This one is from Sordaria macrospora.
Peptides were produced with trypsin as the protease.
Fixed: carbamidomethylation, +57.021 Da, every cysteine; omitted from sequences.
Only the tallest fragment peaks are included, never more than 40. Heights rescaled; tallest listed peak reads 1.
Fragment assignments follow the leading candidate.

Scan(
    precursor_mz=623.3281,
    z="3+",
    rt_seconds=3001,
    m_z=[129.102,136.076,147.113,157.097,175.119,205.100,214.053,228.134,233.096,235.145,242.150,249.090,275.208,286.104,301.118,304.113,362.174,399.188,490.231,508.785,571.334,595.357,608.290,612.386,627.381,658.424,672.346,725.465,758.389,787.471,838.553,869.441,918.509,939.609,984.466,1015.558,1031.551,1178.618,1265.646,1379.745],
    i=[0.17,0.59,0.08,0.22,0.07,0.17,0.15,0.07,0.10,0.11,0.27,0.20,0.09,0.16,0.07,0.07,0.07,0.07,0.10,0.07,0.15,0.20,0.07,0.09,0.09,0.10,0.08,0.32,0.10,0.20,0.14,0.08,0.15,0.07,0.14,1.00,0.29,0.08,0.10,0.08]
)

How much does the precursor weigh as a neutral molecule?
With 1.00728 as the proton mass, (m/z − 1.00728) × 3 = 1866.962 Da.

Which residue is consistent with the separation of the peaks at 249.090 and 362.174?
The gap equals 113.084 and corresponds to leucine or isoleucine (L/I), which has a residue mass of 113.084.

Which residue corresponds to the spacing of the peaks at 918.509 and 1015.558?
The two peaks differ by 97.049; this matches proline (P), residue mass 97.053.

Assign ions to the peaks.
y1 +K (147.113), y2 +K (275.208), y6 (658.424), y7 +E (787.471), y8 +M (918.509), y9 +P (1015.558), y10 +Y (1178.618), y11 +S (1265.646), b2 +TM[+15.9949] (249.090), b3 +L (362.174), b4 +Q (490.231), y1-H2O (129.102), b6-H2O (672.346), int LQ (242.150), Y immonium (136.076)

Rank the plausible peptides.
1) TM[+15.9949]LQISYPMENGIVKK | 99%

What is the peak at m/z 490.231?
That peak, m/z 490.231, is b4: the first 4 residues (TMLQ), charge 1+.

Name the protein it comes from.
Actin-related protein 2 (SMACR_06923, A0A8S8ZVW7), residues 70 to 85.

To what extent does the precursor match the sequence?
Theoretical m/z = 623.3267, thus error = +2.2 ppm.

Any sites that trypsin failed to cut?
Count: 1. Location: after K15.